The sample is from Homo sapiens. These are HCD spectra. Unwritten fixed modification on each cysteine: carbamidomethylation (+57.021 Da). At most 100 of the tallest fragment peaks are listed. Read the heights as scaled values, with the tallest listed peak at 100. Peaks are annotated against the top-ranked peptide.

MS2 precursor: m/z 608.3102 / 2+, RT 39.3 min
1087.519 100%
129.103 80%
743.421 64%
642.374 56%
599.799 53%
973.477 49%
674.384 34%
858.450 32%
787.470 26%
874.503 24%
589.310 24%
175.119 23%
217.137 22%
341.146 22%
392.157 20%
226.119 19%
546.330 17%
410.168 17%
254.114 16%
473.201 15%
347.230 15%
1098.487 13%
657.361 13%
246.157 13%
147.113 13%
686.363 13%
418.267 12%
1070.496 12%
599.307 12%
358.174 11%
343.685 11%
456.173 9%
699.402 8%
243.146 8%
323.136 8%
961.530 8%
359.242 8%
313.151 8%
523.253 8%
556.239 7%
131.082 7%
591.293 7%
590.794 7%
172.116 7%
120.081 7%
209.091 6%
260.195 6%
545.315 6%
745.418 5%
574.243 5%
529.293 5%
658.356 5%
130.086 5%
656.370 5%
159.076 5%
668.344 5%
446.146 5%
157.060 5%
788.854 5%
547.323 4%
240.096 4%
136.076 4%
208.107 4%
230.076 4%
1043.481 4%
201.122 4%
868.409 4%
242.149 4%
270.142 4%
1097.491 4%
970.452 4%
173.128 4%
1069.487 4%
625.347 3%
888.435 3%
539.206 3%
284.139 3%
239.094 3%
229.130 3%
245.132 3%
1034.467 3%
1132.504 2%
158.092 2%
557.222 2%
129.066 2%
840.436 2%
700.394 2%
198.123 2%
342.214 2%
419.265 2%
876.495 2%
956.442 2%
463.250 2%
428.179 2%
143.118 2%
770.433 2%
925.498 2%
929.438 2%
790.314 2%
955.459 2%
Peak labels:
175.119: y1 +R
246.157: y2 +A
359.242: y3 +I
545.315: y4 +W
642.374: y5 +P
743.421: y6 +T
858.450: y7 +D
973.477: y8 +D
1087.519: y9 +N
243.146: b2 +KN
358.174: b3 +D
473.201: b4 +D
574.243: b5 +T
158.092: y1-NH3
229.130: y2-NH3
342.214: y3-NH3
625.347: y5-NH3
840.436: y7-H2O
955.459: y8-H2O
956.442: y8-NH3
1070.496: y9-NH3
226.119: b2-NH3
341.146: b3-NH3
456.173: b4-NH3
556.239: b5-H2O
557.222: b5-NH3
599.307: precursor-H2O 2+
599.799: precursor-NH3 2+
230.076: int. ND
284.139: int. PW
Best match: KNDDTPWIAR
Est. probability: 99%
Chemical formula: C53H82N16O17; Monoisotopic mass: 1214.6044 Da; Share of listed intensity explained: 48%; Observed mass: 1214.606 Da